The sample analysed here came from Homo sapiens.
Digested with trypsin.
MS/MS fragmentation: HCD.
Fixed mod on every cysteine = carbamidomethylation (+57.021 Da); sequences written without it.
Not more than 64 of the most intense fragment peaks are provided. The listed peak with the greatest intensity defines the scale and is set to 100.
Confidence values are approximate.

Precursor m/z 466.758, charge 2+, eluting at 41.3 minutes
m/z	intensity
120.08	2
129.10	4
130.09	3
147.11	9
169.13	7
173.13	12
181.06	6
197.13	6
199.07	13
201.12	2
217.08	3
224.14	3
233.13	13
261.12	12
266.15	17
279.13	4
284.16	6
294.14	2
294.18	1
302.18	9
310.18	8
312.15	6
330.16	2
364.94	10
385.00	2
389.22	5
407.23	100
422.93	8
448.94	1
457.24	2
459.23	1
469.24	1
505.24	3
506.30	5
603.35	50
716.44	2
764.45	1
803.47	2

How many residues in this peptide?
8 amino acid residues.

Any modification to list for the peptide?
The answer is yes: acetylation on the N-terminus.

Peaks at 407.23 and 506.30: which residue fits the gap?
That is a gap of 99.07, so it matches valine (V) (residue mass 99.07).

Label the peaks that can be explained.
{"147.11": "y1", "310.18": "y2", "407.23": "y3", "506.30": "y4", "603.35": "y5", "302.18": "y5(2+)", "716.44": "y6", "803.47": "y7", "217.08": "b2", "330.16": "b3", "129.10": "y1-H2O", "130.09": "y1-NH3", "389.22": "y3-H2O", "199.07": "b2-H2O", "312.15": "b3-H2O", "169.13": "int PV-CO", "173.13": "int SL-CO", "197.13": "int PV", "201.12": "int SL", "233.13": "int PY-CO", "261.12": "int PY", "294.18": "int PVP", "457.24": "int PVPY"}

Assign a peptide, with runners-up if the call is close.
(+42.01)-SSLPVPYK
P(correct): 0.99

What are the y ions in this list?
y1, y2, y3, y4, y5, y6 and y7.

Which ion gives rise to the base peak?
Ion y3 is the peak at m/z 407.23: the last 3 residues (PYK), charge 1+.

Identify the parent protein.
Galactoside-binding soluble lectin 13 (LGALS13, Q9UHV8), residues 2 to 9.